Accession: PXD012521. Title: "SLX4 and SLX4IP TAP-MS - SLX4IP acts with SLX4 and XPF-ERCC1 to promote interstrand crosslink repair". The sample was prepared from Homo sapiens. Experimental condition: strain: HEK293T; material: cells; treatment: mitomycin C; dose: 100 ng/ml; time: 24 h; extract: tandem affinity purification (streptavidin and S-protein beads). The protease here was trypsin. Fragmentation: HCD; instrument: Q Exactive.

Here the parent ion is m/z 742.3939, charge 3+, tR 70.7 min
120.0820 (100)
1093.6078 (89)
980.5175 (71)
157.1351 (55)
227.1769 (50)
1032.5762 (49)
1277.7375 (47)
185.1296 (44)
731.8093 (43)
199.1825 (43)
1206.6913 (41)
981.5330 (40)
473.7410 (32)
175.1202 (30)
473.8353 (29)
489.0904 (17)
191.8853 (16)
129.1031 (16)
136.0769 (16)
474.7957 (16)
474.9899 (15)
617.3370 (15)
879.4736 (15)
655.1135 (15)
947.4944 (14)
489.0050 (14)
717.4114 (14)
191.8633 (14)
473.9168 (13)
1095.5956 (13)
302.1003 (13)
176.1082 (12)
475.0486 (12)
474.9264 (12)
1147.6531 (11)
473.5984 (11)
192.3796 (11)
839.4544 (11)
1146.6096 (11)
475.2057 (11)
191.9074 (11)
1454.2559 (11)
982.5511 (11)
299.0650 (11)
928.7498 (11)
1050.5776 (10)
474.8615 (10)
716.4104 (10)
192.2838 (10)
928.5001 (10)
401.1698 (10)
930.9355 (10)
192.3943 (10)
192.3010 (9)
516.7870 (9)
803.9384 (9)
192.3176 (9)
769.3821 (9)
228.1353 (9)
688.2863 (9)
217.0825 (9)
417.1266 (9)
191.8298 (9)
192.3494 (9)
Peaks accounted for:
- immonium F, 120.0820
- immonium Y, 136.0769
- a2, 157.1351
- y1, 175.1202
- b2, 185.1296
- internal IL-CO, 199.1825
- internal TD, 217.0825
- internal IL, 227.1769
- internal DAD, 302.1003
- internal ADDV, 401.1698
- internal DADD, 417.1266
- y5, 617.3370
- y6, 716.4104
- y14++, 803.9384
- y15++, 839.4544
- y7, 879.4736
- y17++, 947.4944
- y8, 980.5175
- y9, 1093.6078
- y10, 1206.6913
- y11, 1277.7375
Peptide candidates: {"IAFTDADDVAILTYVKENAR": "99%"}
Mods: none; Chemical formula: C99H157N25O33; Calculated monoisotopic mass: 2224.1376 Da; Mass error: +10.0 ppm; Intensity explained: 52%; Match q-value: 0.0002; Protein's organism: Homo sapiens; Precursor neutral mass: 2224.160 Da; Order taken from the database: I1-A2, T4-D5, D7-V9, K16-A19